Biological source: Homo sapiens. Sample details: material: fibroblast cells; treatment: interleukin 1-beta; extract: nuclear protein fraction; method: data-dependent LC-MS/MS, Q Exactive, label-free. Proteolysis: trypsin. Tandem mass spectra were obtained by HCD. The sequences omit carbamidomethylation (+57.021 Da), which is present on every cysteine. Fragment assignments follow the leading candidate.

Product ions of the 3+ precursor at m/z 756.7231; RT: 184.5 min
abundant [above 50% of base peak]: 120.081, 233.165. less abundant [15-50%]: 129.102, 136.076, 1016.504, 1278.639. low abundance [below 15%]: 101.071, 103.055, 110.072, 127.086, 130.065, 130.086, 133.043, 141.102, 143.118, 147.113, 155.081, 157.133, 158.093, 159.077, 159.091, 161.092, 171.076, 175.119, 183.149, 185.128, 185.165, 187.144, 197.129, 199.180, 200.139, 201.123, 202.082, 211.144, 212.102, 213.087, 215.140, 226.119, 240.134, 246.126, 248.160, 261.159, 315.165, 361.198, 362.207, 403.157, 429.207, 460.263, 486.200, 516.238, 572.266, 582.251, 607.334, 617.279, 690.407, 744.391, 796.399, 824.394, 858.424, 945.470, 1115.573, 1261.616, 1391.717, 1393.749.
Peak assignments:
175.119 → y1
361.198 → y2
460.263 → y3
607.334 → y4
744.391 → y5
945.470 → y7
1016.504 → y8
1115.573 → y9
1278.639 → y10
1391.717 → y11
261.159 → b2
362.207 → b3
158.093 → y1-NH3
1261.616 → y10-NH3
233.165 → a2
159.077 → int. AS
187.144 → int. IT-CO
197.129 → int. IT-H2O
202.082 → int. SN
215.140 → int. IT
315.165 → int. SNI
110.072 → H immonium
120.081 → F immonium
136.076 → Y immonium
159.091 → W immonium
Ranked matches:
1. FITSGGSNIIYVASNHFVWR, probability 99%
Modified residues: none
Chemical formula: C106H154N28O28
Precursor error: -0.6 ppm
Bonds covered: 12 of 19
Species: Homo sapiens